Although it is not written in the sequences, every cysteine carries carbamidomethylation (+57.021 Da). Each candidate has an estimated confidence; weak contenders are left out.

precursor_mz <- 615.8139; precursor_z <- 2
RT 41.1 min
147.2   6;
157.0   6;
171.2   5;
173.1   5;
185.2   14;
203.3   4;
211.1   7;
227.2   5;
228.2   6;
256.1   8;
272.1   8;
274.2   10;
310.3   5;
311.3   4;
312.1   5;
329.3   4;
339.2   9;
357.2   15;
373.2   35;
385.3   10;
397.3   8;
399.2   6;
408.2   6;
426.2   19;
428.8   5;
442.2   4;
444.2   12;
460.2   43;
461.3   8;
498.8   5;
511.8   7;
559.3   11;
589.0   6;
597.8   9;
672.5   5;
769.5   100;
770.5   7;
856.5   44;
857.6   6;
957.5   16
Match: GDTTSPLVSPEK (very high)
PTMs: none
Monoisotopic mass: 1229.6139 Da
Mass error: -0.6 ppm
Intensity explained: 70%
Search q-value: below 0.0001
Order not fixed by the main ion series: G1-D2, P6-V8, P10-E11
Ions assigned: 769.5 y7; 856.5 y8; 460.2 y4; 373.2 y3; 957.5 y9; 357.2 b4-H2O; 444.2 b5-H2O; 559.3 y5 or b6; 385.3 y7^2; 274.2 b3; 461.3 y4 13C; 256.1 b3-H2O; 770.5 y7 13C; 147.2 y1; 857.6 y8 13C; 173.1 b2; 428.8 y8^2; 442.2 y4-H2O

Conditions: Organism: Salmonella phage SPN3US. Conditions of this sample: material: cells; medium: M9CA medium with glucose. The proteins had been digested by trypsin. The spectra were recorded on Orbitrap Fusion Lumos. Expect fragment mass errors of up to 0.5 m/z.